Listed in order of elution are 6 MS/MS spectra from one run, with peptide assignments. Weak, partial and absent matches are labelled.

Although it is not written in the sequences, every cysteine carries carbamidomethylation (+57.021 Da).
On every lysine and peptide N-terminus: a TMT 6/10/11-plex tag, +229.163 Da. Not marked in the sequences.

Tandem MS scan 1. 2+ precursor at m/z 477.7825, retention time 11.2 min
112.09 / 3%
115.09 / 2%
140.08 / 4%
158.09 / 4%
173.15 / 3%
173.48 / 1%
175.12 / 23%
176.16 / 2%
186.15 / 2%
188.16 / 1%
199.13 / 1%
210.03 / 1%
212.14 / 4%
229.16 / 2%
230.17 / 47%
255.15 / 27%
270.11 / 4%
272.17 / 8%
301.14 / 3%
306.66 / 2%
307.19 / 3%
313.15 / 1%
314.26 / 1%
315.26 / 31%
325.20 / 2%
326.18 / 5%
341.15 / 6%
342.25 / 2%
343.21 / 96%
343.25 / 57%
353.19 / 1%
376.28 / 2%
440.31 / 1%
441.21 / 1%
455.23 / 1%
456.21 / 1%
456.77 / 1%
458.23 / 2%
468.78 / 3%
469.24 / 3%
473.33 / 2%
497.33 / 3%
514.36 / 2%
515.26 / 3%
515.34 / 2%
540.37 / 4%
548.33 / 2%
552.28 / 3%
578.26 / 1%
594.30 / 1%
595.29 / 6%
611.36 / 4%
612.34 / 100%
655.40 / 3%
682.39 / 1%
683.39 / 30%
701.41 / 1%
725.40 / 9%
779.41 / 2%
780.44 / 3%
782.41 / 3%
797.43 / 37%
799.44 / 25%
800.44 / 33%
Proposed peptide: LPGDAPR, probability 90%
Mods: only the fixed ones
Mass error: +0.8 ppm
Bond coverage: 6 of 6
Measured neutral mass: 953.550 Da
Ions assigned:
immonium R-NH3 112.09
y1-NH3 158.09
y1 175.12
tag ion 230.17
y2-NH3 255.15
int(PGD) 270.11
y2 272.17
y6^2+ 306.66
a1 315.26
y3-H2O 325.20
y3-NH3 326.18
int(PGDA) 341.15
y3 343.21
b1 343.25
b2 440.31
y4-NH3 441.21
y4 458.23
parent-H2O^2+ 468.78
b3 497.33
y5 515.26
y6-H2O 594.30
y6-NH3 595.29
a5 655.40
b5 683.39
b6 780.44

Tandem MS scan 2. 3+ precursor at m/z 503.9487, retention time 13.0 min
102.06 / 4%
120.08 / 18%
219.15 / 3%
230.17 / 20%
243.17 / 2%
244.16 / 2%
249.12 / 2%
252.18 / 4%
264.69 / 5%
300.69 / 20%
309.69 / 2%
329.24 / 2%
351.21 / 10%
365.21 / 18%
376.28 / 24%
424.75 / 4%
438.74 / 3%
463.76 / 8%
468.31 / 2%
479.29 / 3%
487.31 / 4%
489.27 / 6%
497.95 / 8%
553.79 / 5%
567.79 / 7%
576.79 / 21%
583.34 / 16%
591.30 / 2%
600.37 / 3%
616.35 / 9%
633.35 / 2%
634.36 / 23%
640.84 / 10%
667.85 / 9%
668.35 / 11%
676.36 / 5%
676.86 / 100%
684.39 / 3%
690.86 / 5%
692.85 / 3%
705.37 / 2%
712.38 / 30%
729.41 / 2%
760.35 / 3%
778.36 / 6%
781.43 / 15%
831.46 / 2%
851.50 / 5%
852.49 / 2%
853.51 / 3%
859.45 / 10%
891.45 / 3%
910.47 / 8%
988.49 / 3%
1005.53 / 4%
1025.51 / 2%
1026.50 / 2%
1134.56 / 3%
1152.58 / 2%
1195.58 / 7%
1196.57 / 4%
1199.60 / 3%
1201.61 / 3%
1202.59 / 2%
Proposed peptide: VRDEFEEK, probability 98%
Mods: only the fixed ones
Mass error: +0.1 ppm
Bond coverage: 7 of 7
Source protein: Uncharacterized protein (CHLRE_04g225900v5, A8IT75)
Measured neutral mass: 1508.824 Da
Ions assigned:
immonium E 102.06
immonium F 120.08
tag ion 230.17
b2^2+ 243.17
y2-H2O^2+ 244.16
b3^2+ 300.69
b1 329.24
b4^2+ 365.21
y1 376.28
b5^2+ 438.74
b2-NH3 468.31
y2-H2O 487.31
parent-H2O^3+ 497.95
b7^2+ 567.79
b3-NH3 583.34
y7^2+ 591.30
b3 600.37
y3-H2O 616.35
y3 634.36
b4-NH3 712.38
b4 729.41
y4 781.43
b5-NH3 859.45
y5 910.47
b6-NH3 988.49
b6 1005.53
y6 1025.51
b7 1134.56

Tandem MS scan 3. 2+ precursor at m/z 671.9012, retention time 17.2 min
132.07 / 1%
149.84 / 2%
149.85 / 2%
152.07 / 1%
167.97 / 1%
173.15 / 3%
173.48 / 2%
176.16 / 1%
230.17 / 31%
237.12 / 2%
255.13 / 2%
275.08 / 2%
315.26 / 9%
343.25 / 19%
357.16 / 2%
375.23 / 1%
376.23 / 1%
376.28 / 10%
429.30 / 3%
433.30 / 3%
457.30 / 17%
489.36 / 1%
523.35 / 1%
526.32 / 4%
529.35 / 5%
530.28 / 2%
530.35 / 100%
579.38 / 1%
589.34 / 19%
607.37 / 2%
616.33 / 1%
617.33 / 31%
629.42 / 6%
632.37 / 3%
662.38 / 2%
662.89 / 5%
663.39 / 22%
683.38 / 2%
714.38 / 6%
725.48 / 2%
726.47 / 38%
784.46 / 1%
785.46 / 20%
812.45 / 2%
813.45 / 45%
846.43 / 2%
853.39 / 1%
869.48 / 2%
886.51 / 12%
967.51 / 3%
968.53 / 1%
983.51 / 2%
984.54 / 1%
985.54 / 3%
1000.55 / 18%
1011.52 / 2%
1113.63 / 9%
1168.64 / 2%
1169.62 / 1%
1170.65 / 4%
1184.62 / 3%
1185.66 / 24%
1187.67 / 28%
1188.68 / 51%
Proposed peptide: LNCPVPGK, probability 99%
Mods: only the fixed ones
Mass error: +2.5 ppm
Bond coverage: 7 of 7
Measured neutral mass: 1341.788 Da
Ions assigned:
tag ion 230.17
int(NC) 275.08
a1 315.26
b1 343.25
int(CPV) 357.16
y1 376.28
a2 429.30
y2 433.30
b2 457.30
y3 530.35
a3 589.34
b3 617.33
y4 629.42
parent-H2O^2+ 662.89
parent-NH3^2+ 663.39
b4 714.38
y5 726.47
a5 785.46
b5 813.45
y6-NH3 869.48
y6 886.51
y7-NH3 983.51
y7 1000.55

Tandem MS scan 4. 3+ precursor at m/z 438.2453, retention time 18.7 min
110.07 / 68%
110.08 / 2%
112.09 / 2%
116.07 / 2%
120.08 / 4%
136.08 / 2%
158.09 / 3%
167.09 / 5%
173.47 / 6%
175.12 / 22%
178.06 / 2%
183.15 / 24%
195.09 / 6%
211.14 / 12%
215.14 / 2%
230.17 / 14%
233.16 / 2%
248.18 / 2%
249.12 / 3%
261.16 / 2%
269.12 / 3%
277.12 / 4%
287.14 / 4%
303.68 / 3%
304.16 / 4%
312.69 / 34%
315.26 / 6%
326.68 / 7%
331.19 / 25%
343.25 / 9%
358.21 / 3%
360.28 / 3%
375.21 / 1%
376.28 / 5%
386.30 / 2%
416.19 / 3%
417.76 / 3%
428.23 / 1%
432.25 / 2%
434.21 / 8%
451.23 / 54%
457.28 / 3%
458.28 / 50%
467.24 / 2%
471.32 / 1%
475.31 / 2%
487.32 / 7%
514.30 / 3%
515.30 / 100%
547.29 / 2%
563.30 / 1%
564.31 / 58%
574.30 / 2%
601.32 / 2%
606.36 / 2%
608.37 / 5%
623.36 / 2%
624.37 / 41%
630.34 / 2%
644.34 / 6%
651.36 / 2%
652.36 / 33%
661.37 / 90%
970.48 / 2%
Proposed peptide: LDGHPLFER, probability 99%
Mods: only the fixed ones
Mass error: +0.2 ppm
Bond coverage: 8 of 8
Source protein: tRNA (guanine-N(7)-)-methyltransferase (CHLRE_07g314550v5, A0A2K3DIL4)
Measured neutral mass: 1311.714 Da
Ions assigned:
immonium H 110.07
immonium R-NH3 112.09
immonium F 120.08
y1-NH3 158.09
int(GH-CO) 167.09
y1 175.12
int(PL-CO) 183.15
int(GH) 195.09
int(PL) 211.14
tag ion 230.17
int(LF-CO) 233.16
int(FE-CO) 249.12
int(LF) 261.16
int(FE) 277.12
y2-NH3 287.14
y2 304.16
a1 315.26
b4^2+ 326.68
y5^2+ 331.19
b1 343.25
int(PLF) 358.21
b5^2+ 375.21
y7^2+ 428.23
y3-NH3 434.21
y3 451.23
b2 458.28
b3 515.30
y4-NH3 547.29
y4 564.31
a4 624.37
y5-NH3 644.34
b4 652.36
y5 661.37
y8 970.48

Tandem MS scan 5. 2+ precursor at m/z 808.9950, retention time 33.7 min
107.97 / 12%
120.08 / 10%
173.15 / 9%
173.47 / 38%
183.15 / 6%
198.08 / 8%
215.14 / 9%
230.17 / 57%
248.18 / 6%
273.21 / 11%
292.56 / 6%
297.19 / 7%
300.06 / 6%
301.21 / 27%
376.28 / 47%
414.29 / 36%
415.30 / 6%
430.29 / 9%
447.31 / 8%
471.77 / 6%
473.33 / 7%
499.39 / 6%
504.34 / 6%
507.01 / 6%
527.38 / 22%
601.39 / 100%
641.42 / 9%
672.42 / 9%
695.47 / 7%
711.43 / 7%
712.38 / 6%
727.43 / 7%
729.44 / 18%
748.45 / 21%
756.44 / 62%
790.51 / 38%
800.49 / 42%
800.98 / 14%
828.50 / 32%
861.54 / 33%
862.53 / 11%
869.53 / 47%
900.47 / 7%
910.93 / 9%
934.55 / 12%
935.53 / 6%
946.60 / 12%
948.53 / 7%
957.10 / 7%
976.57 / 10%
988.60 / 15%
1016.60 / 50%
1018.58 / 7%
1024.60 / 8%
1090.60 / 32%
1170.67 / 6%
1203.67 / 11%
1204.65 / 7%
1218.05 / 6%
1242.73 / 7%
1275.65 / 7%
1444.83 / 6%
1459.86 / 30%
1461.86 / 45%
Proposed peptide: ALINDLFPGAK, probability 99%
Mods: only the fixed ones
Mass error: +3.2 ppm
Bond coverage: 10 of 10
Measured neutral mass: 1615.975 Da
Ions assigned:
immonium F 120.08
tag ion 230.17
a1 273.21
b1 301.21
y1 376.28
b2 414.29
y2-NH3 430.29
y2 447.31
a3 499.39
y3 504.34
b3 527.38
y4 601.39
b4 641.42
y5 748.45
b5 756.44
parent-NH3^2+ 800.49
y6 861.54
b6 869.53
y7 976.57
a7 988.60
b7 1016.60
y8 1090.60
b9 1170.67
y9 1203.67

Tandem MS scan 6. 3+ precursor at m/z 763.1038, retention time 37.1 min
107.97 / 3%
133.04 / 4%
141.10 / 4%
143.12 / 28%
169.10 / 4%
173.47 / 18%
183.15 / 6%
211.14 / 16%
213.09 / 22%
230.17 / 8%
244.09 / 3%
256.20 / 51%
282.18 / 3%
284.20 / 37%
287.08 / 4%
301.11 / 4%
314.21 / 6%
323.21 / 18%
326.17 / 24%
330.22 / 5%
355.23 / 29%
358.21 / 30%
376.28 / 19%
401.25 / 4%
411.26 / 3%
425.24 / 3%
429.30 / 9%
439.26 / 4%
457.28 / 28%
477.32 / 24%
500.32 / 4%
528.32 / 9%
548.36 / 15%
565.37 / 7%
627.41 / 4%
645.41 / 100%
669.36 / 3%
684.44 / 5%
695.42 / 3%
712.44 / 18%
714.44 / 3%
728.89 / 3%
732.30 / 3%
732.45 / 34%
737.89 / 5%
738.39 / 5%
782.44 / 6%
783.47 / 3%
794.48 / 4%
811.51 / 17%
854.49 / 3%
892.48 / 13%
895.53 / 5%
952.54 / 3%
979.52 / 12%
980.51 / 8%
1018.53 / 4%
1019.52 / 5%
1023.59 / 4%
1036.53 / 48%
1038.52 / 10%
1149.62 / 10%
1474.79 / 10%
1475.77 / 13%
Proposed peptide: unidentified
Measured neutral mass: 2286.290 Da

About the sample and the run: Source species: Chlamydomonas reinhardtii. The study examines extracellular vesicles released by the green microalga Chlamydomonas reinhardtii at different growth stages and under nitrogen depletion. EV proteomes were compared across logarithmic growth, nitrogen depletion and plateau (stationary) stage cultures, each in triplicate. Sample conditions: material: extracellular vesicles from culture medium. Protease: trypsin. Mass spectrometer Orbitrap Fusion, fragmentation HCD.